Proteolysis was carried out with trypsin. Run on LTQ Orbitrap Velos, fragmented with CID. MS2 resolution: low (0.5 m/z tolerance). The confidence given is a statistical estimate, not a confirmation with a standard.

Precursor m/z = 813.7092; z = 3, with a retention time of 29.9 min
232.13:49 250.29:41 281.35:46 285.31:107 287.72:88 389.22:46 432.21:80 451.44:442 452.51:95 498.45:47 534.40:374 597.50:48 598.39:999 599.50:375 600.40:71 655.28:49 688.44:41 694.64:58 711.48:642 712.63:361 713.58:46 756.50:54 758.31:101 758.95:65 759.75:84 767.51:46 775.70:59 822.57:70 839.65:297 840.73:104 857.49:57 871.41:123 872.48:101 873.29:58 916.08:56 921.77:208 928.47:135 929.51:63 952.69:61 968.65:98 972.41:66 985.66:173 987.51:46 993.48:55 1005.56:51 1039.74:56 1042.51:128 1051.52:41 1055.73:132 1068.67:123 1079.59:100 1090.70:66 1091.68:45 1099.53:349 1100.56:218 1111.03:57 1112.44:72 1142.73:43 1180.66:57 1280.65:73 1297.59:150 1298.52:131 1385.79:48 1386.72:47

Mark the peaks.
- y1 +K(itraq8), 451.44
- y2 +M(ox), 598.39
- y3 +I, 711.48
- y4 +Q, 839.65
- y5 +E, 968.65
- y6 +S, 1055.73
- y7 +S, 1142.73
- y12(2+), 756.50
- y18(2+), 1039.74
- b7, 758.31
- b8 +L, 871.41
- b9 +G, 928.47
- b11 +GG, 1042.51
- b12 +G, 1099.53
- b14 +PT, 1297.59
- b19(2+), 921.77
- y4-NH3, 822.57
- b4-NH3, 432.21
- y1 M+1, 452.51
- y2 M+1, 599.50
- y3 M+1, 712.63
- y4 M+1, 840.73
- b9 M+1, 929.51
- b12 M+1, 1100.56
- b14 M+1, 1298.52

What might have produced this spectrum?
{"(ac)-M(ox)DGSGDHLGGGGPTSSEQIM(ox)K(itraq8)": "confident"}

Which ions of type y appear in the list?
y1, y2, y3, y4, y5, y6, y7, y12 and y18.

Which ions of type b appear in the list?
b7, b8, b9, b11, b12, b14 and b19.

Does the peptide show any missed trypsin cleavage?
Missed sites: 0.

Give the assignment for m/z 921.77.
Assignment for m/z 921.77: b19(2+), i.e. the first 19 residues (MDGSGDHLGGGGPTSSEQI), charge 2+.